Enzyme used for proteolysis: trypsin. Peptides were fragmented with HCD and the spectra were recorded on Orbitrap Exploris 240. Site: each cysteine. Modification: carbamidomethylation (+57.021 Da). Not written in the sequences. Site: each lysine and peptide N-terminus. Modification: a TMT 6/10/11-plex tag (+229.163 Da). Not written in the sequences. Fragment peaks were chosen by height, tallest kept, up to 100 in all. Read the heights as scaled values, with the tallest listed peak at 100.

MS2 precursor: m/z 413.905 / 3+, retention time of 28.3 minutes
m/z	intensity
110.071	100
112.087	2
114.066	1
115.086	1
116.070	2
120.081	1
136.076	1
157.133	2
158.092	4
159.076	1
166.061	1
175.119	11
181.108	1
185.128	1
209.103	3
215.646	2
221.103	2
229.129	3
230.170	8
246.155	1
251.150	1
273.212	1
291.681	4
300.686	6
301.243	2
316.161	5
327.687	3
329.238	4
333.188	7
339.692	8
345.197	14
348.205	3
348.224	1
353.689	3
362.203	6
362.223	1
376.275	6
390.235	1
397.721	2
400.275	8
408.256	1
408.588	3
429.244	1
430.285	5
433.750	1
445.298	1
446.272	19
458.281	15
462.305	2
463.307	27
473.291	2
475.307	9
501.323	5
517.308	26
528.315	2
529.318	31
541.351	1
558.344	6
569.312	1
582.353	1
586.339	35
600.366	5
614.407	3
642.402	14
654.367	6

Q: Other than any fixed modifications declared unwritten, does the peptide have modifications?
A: Modifications to report: none.

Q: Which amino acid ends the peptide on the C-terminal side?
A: It is arginine (R).

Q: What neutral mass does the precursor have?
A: Take the m/z, subtract 1.00728, multiply what remains by 3, and you get 1238.693 Da.

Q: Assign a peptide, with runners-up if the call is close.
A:
  DIQHAISAR, 0.99

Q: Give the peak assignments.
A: 110.071 = Imm-H, 586.339 = b3, 517.308 = y5, 446.272 = y4, 458.281 = b2, 345.197 = b1, 175.119 = y1, 230.170 = cleaved tag, 333.188 = y3, 654.367 = y6, 362.203 = b4(2+), 558.344 = a3, 430.285 = a2, 316.161 = y3-17, 158.092 = y1-17, 229.129 = y2-17, 327.687 = y6(2+), 209.103 = int HA, 353.689 = b4-17(2+), 157.133 = int AI-28, 112.087 = Imm-R-17, 397.721 = b5(2+), 181.108 = int HA-28, 159.076 = int SA, 185.128 = int AI, 569.312 = b3-17, 429.244 = y4-17, 246.155 = y2

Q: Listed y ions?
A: y1, y2, y3, y4, y5 and y6.